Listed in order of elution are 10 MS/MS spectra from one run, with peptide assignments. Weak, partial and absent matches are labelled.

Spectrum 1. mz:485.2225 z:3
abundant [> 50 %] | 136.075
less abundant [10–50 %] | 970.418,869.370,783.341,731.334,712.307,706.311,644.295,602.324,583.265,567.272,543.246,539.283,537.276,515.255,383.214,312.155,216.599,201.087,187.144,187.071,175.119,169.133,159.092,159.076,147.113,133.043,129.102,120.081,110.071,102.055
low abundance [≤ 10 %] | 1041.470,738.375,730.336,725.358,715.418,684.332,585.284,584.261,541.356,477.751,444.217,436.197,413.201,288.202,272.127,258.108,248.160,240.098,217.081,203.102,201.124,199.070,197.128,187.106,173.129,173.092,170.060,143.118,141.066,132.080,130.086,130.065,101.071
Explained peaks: 136.075 (imm Y), 543.246 (y4), 175.119 (y1), 706.311 (y5), 169.133 (a2), 383.214 (y3), 869.370 (y6), 312.155 (b3), 567.272 (b6-H2O), 110.071 (imm H), 133.043 (imm C(cam)), 970.418 (y7), 197.128 (b2), 585.284 (b6), 413.201 (b4), 272.127 (y4++), 730.336 (b7-H2O)
Ranked matches: {"PVDTATYYC[+57.0215]AHR": 0.99}

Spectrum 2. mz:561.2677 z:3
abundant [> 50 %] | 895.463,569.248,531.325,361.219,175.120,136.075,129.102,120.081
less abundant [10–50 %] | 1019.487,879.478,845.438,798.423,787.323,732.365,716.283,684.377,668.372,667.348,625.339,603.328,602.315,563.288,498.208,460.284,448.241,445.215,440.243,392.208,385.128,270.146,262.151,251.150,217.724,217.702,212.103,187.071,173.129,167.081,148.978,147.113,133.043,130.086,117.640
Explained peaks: 895.463 (y8), 569.248 (b5), 175.120 (y1), 361.219 (y3), 531.325 (y5), 460.284 (y4), 787.323 (b7), 251.150 (internal HL), 385.128 (b3), 667.348 (y6-NH3), 262.151 (y2), 448.241 (y8++), 212.103 (internal PN), 798.423 (y7), 716.283 (b6), 684.377 (y6), 133.043 (imm C(cam)), 498.208 (b4)
Ranked matches: {"SC[+57.0215]HLAM[+15.9949]APNH[+15.9949]AVVSR": 0.75}

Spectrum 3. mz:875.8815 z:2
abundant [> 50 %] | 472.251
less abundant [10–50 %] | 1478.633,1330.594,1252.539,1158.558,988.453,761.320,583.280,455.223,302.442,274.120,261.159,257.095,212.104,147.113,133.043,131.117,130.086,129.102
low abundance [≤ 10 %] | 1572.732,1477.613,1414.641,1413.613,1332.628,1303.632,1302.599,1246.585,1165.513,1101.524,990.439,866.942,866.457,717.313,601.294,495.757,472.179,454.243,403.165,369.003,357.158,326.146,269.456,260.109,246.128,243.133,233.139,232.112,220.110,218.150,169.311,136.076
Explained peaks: 472.251 (y4), 274.120 (b2), 988.453 (y8), 761.320 (y6), 129.102 (y1-H2O), 455.223 (y4-NH3), 133.043 (imm C(cam)), 147.113 (y1), 583.280 (y5-H2O), 1330.594 (y12), 261.159 (y2), 212.104 (internal PN), 130.086 (y1-NH3), 1158.558 (y10), 246.128 (a2), 403.165 (internal LC[+57.0215]E), 357.158 (b3-CH4SO), 601.294 (y5), 990.439 (b9), 1101.524 (y9), 1477.613 (y13), 326.146 (internal PNN), 454.243 (y4-H2O)
Ranked matches: {"LC[+57.0215]M[+15.9949]GS[+27.9949]GLNLC[+57.0215]EPNNK": 0.85}

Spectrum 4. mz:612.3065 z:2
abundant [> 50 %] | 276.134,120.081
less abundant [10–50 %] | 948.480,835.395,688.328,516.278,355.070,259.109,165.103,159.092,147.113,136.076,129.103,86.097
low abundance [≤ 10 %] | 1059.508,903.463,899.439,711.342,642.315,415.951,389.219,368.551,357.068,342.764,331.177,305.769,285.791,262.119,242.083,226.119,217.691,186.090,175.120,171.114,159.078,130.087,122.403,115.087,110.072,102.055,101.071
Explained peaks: 120.081 (imm F), 276.134 (b2), 948.480 (y9), 86.097 (imm L/I), 835.395 (y8), 259.109 (b2-NH3), 688.328 (y7), 129.103 (y1-H2O), 516.278 (y5), 147.113 (y1), 389.219 (b3), 130.087 (y1-NH3), 101.071 (imm Q)
Ranked matches: {"FQLFGS[+27.9949]PSGQK": 0.85}

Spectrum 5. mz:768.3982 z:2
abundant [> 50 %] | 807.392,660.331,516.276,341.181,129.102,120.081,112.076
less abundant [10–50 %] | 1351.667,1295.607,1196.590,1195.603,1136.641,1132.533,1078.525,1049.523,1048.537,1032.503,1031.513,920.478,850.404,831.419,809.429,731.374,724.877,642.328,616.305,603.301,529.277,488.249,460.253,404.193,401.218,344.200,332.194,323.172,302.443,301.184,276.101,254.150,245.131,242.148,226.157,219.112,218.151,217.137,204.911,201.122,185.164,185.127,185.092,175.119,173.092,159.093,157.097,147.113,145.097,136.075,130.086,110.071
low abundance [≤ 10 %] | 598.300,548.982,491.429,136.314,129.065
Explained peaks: 129.102 (y1-H2O), 120.081 (imm F), 516.276 (y5), 341.181 (b3), 807.392 (y8), 660.331 (y7), 147.113 (y1), 920.478 (y9), 254.150 (internal PK[+27.9949]), 488.249 (b4), 130.086 (y1-NH3), 1195.603 (y11), 157.097 (a2), 185.092 (b2), 1031.513 (y10-NH3), 616.305 (b5), 460.253 (a4), 603.301 (y6), 323.172 (b3-H2O), 1048.537 (y10), 529.277 (internal PK[+27.9949]FQ), 332.194 (y3), 401.218 (y4-H2O), 642.328 (y7-H2O), 242.148 (internal QL), 724.877 (y13++), 598.300 (y11++)
Ranked matches: {"SPK[+27.9949]FQLFGSPSGQK": 0.90}

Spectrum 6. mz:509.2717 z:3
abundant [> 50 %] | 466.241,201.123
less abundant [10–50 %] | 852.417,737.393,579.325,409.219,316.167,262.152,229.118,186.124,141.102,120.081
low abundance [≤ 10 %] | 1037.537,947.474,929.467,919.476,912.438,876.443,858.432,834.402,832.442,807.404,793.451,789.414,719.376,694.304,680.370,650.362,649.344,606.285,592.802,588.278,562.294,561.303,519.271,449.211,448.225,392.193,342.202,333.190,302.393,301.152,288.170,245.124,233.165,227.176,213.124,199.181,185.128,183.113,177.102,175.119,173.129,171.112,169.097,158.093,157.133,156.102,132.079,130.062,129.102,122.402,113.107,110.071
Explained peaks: 201.123 (a2), 466.241 (y4), 229.118 (b2), 852.417 (y8), 579.325 (y5), 120.081 (imm F), 737.393 (y7), 409.219 (y3), 262.152 (y2), 175.119 (y1), 650.362 (y6), 1037.537 (y9), 947.474 (b8), 929.467 (b8-H2O), 245.124 (y2-NH3), 185.128 (internal AI), 719.376 (y7-H2O), 342.202 (b3), 199.181 (internal LL-CO), 789.414 (b6), 876.443 (b7), 448.225 (y4-H2O), 449.211 (y4-NH3), 158.093 (y1-NH3), 333.190 (internal FK[+57.0215]), 301.152 (internal K[+57.0215]D), 858.432 (b7-H2O), 227.176 (internal LL), 834.402 (y8-H2O), 592.802 (y10++), 171.112 (internal IG), 519.271 (y9++), 561.303 (internal LFK[+57.0215]D), 649.344 (y11++), 562.294 (y5-NH3), 392.193 (y3-NH3), 157.133 (internal AI-CO)
Ranked matches: {"DLLFK[+57.0215]DSAIGFSR": 0.90}

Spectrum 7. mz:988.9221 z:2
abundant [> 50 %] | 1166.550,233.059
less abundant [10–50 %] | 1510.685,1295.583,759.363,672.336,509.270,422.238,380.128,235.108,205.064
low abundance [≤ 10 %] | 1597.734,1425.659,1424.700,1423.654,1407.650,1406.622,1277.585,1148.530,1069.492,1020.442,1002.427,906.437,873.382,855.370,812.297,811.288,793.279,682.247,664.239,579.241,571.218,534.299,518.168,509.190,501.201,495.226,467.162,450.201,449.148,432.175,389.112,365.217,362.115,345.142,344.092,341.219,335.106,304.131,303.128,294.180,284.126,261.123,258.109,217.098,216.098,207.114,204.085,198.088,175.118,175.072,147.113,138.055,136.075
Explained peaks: no assignments
Ranked matches: unidentified

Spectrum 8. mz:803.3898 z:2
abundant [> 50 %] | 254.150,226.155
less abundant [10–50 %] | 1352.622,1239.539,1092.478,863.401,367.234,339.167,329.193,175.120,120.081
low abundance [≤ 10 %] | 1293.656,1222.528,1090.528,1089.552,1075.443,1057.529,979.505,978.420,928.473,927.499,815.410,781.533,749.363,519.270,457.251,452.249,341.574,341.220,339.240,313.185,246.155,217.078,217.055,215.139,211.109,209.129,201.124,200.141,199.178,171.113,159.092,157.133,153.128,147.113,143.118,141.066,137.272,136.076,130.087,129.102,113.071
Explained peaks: 254.150 (b2), 226.155 (a2), 1239.539 (y10), 1092.478 (y9), 120.081 (imm F), 367.234 (b3), 1352.622 (y11), 863.401 (y7), 175.120 (y1), 339.240 (a3), 1222.528 (y10-NH3), 978.420 (y8), 519.270 (y4), 246.155 (y2), 141.066 (b1), 1075.443 (y9-NH3), 113.071 (a1), 749.363 (y6)
Ranked matches: {"[+26.0157]-NLLFNDNTEC[+57.0215]LAR": 0.85}

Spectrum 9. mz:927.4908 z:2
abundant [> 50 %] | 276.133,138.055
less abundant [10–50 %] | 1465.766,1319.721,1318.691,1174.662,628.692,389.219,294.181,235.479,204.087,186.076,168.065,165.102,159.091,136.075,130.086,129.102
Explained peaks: 276.133 (b2), 389.219 (b3), 1318.691 (y12), 129.102 (y1-H2O), 1465.766 (y13), 294.181 (y2), 130.086 (y1-NH3)
Ranked matches: {"FQLFGSPSGQK[+42.0106]DLLFK": 0.35}

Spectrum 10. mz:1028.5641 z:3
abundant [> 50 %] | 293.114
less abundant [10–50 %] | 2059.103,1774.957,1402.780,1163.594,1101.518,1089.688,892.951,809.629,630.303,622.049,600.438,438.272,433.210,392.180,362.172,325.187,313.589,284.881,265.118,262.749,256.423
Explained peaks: 293.114 (b2), 1402.780 (y12), 265.118 (a2), 438.272 (internal PLNI), 392.180 (b3), 325.187 (internal PLN), 1774.957 (y16), 600.438 (y5)
Ranked matches: {"YEVPVPLNIPSVPSSTPEGQLYDVLIKK picked at isotope +1": 0.60}

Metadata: The analysed material came from Homo sapiens. Sample conditions: material: wound fluid; clinical group: fingertip amputation wound; treatment: silicone finger cap. The protein sample was treated with trypsin for digestion. Mass spectrometer used: Q Exactive HF.